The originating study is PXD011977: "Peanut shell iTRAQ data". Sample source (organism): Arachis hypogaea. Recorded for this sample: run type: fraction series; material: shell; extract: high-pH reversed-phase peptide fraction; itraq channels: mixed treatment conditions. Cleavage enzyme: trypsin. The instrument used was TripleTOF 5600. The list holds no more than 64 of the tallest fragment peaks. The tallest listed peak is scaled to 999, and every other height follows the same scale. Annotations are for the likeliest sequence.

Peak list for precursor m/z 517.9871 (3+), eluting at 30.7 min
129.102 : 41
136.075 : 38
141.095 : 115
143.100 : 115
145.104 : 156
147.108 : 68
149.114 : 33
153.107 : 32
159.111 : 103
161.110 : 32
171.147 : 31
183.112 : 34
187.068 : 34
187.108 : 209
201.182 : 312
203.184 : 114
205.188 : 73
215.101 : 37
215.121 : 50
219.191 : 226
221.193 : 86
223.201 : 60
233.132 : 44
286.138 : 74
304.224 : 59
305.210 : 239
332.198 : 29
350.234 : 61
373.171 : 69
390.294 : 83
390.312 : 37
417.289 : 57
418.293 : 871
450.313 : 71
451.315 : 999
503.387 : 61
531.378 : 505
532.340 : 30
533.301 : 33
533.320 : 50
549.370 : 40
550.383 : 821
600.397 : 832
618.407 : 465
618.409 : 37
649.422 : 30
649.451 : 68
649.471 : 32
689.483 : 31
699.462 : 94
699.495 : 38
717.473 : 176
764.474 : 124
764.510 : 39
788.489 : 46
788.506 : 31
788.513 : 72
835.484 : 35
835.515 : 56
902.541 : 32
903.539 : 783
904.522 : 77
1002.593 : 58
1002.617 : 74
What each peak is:
mz,ion
451.32,y1
418.29,b1
600.40,b3-H2O
550.38,y2
903.54,b6
531.38,b2
305.21,tag ion
187.11,int. SV
717.47,b4
764.47,y4
159.11,int. SV-CO
699.46,b4-H2O
286.14,int. VAD
788.51,b5
373.17,int. SVAD
649.45,y3
503.39,a2
835.52,y5
618.41,b3
215.10,int. DV
187.07,int. AD
689.48,a4
Peptide call: (itraq8)-LISVADVVK(itraq8)
Confidence: 99%
Elemental formula: C57[13C]14H126N16[15N]2O19
Calculated mass: 1550.9857 Da
Mass error: -29.8 ppm
Explained intensity: 67%